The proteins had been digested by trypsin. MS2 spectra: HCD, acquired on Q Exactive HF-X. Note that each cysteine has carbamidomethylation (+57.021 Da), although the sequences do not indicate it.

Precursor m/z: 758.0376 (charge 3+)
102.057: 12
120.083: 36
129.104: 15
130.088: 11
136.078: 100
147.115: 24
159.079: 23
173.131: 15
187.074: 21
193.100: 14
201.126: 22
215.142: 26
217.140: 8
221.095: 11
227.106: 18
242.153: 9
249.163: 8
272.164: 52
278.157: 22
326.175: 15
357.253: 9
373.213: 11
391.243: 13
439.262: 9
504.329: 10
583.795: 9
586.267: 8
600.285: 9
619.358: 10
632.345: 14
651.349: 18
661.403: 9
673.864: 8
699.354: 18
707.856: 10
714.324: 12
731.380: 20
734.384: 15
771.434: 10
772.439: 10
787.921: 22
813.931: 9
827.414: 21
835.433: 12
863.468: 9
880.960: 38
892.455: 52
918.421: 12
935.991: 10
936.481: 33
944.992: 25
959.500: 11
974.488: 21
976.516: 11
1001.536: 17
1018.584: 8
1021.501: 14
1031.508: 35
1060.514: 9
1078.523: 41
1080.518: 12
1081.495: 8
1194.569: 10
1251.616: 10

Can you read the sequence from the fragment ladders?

Taking the precursor at m/z 758.0376 with its charge of 3+, we get a neutral mass of 2271.091 Da.

Here is the y series, read from the C-terminus and starting from water plus a proton (19.018):
y1 147.115: +128.097 = K
y2 278.157: +131.042 = M
y3 391.243: +113.086 = L/I
y4 504.329: +113.086 = L/I
y5 619.358: +115.029 = D
y6 734.384: +115.026 = D
y7 835.433: +101.049 = T
y8 892.455: +57.022 = G
y9 1021.501: +129.046 = E
y10 1078.523: +57.022 = G
Step from the last y ion to MH+: 1193.58 = an unresolved gap

b-ion ladder, read starting at the N-terminus, from a single proton (1.007):
b2 201.126: +200.119 = a gap (could be L/I + S, or T + V, in either order)
b ion 600.285: +399.159 = an unresolved gap
b ion 699.354: +99.069 = V
b ion 827.414: +128.060 = Q
b ion 974.488: +147.074 = F
b ion 1031.508: +57.020 = G
b ion 1194.569: +163.061 = Y

What the steps support is [200.119 Da][399.159 Da]VQFGYGEGTDDLLMK; they leave the rest open. L = Leu or Ile.

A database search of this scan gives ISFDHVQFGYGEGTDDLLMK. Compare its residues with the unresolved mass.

Gap 200.119 -> IS (200.116)
Gap 399.159 -> FDH (399.154)
The peptide's calculated mass is 2271.052 Da.

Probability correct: 0.99
Marked peaks: 136.078 immonium Y | 892.455 y8+ | 1078.523 y10+ | 120.083 immonium F | 1031.508 b9+ | 147.115 y1+ | 159.079 int(GT) | 201.126 b2+ | 278.157 y2+ | 827.414 b7+ | 974.488 b8+ | 187.074 int(GE) | 699.354 b6+ | 173.131 a2+ | 734.384 y6+ | 129.104 y1-H2O+ | 1021.501 y9+ | 193.100 int(GY-CO) | 391.243 y3+ | 835.433 y7+ | 102.057 immonium E | 221.095 int(GY) | 130.088 y1-NH3+ | 619.358 y5+ | 504.329 y4+ | 1194.569 b10+ | 600.285 b5+ | 1060.514 y10-H2O+